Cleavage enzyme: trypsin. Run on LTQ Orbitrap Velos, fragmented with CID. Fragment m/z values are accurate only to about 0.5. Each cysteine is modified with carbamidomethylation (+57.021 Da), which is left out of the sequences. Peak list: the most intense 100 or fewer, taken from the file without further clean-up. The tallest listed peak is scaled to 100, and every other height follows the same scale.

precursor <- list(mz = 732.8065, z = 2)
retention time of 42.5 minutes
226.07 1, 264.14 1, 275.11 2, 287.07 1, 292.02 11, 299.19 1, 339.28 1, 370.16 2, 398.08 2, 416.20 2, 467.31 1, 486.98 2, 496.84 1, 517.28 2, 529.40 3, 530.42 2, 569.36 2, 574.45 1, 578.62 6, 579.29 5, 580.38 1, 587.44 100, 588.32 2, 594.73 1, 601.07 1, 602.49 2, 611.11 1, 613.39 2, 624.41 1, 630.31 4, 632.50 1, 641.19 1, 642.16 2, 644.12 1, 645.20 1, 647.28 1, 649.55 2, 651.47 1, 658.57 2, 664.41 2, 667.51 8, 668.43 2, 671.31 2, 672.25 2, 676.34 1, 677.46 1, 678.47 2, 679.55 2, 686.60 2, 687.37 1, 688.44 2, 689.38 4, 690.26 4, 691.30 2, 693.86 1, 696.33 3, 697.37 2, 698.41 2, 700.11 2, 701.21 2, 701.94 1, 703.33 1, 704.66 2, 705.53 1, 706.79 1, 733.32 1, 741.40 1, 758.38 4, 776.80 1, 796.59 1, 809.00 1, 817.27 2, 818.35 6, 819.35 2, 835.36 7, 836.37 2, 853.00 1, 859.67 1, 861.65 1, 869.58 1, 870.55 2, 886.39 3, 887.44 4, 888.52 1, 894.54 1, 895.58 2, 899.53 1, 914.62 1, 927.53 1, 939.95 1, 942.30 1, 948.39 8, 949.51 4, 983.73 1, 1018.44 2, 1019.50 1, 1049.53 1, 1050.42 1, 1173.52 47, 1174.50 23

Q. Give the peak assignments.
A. y3 = 416.20 | y4 = 579.29 | y6 = 835.36 | y7 = 948.39 | y9 = 1173.52 | y9^2 = 587.44 | y10^2 = 667.51 | b2 = 292.02 | b5 = 630.31 | b6 = 758.38 | b7 = 886.39 | y5-18 = 689.38 | y5-17 = 690.26 | y6-18 = 817.27 | y6-17 = 818.35 | b5-17 = 613.39 | y4+i = 580.38 | y5-17+i = 691.30 | y6-17+i = 819.35 | y6+i = 836.37 | y7+i = 949.51 | y9+i = 1174.50

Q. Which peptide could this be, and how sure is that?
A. MCPQLQQYEMH
Assignment confidence: 99%
Alternatives: none

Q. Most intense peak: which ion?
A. The peak at m/z 587.44 is the ion y9^2, which here means the last 9 residues (PQLQQYEMH), charge 2+.

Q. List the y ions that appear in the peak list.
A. y3, y4, y6, y7, y9 and y10.

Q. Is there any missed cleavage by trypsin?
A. Zero missed sites.